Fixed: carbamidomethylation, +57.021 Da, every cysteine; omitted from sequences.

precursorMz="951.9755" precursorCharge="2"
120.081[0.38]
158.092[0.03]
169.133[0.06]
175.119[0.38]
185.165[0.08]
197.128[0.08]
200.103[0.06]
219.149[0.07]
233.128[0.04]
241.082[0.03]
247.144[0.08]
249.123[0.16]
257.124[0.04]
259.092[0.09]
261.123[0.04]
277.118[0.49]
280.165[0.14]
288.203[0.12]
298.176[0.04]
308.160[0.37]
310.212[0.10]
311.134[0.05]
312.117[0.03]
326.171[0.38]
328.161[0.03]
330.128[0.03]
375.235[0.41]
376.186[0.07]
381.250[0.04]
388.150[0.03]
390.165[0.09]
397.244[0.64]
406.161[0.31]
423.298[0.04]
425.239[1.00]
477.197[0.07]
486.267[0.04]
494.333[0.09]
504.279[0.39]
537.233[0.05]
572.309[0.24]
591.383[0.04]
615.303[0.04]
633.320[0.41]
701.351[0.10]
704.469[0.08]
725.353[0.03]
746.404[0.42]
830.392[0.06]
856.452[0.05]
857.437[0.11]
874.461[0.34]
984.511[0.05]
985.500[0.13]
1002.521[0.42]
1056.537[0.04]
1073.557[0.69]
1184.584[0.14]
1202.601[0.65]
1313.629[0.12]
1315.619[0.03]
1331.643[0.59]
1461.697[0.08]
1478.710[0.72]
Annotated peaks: 175.119 -> y1; 288.203 -> y2; 375.235 -> y3; 504.279 -> y4; 633.320 -> y5; 746.404 -> y6; 874.461 -> y7; 1002.521 -> y8; 1073.557 -> y9; 1202.601 -> y10; 1331.643 -> y11; 1478.710 -> y12; 326.171 -> b3; 425.239 -> b4; 572.309 -> b5; 701.351 -> b6; 830.392 -> b7; 158.092 -> y1-NH3; 486.267 -> y4-H2O; 856.452 -> y7-H2O; 857.437 -> y7-NH3; 984.511 -> y8-H2O; 985.500 -> y8-NH3; 1056.537 -> y9-NH3; 1184.584 -> y10-H2O; 1313.629 -> y11-H2O; 1461.697 -> y12-NH3; 308.160 -> b3-H2O; 298.176 -> a3; 397.244 -> a4; 200.103 -> AQ internal; 219.149 -> VF-CO internal; 241.082 -> EE-H2O internal; 247.144 -> VF internal; 249.123 -> FE-CO internal; 257.124 -> QQ internal; 259.092 -> EE internal; 277.118 -> FE internal; 312.117 -> EEA-H2O internal; 328.161 -> AQQ internal; 330.128 -> EEA internal; 376.186 -> VFE internal; 388.150 -> FEE-H2O internal; 406.161 -> FEE internal; 477.197 -> FEEA internal; 120.081 -> imm. F
Leading candidate: (pyro)-QTLVFEEAQQLEESIR
Estimated confidence: confident
Modified residues: cyclisation to pyroglutamate on the N-terminus | Molecular formula: C83H131N21O30 | Monoisotopic mass: 1901.9371 Da | Mass error: -0.3 ppm | Matched intensity: 91% | Bond coverage: 13 of 15

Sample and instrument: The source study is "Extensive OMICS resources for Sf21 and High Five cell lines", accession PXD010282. Organisms in this study: Spodoptera frugiperda and Trichoplusia ni. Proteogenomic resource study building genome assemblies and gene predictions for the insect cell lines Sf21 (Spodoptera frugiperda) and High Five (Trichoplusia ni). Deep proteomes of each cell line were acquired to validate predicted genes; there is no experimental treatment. Peptides were produced with trypsin as the protease. The peak lists were processed by MaxQuant, which moves fragments of known charge to their 1+ m/z.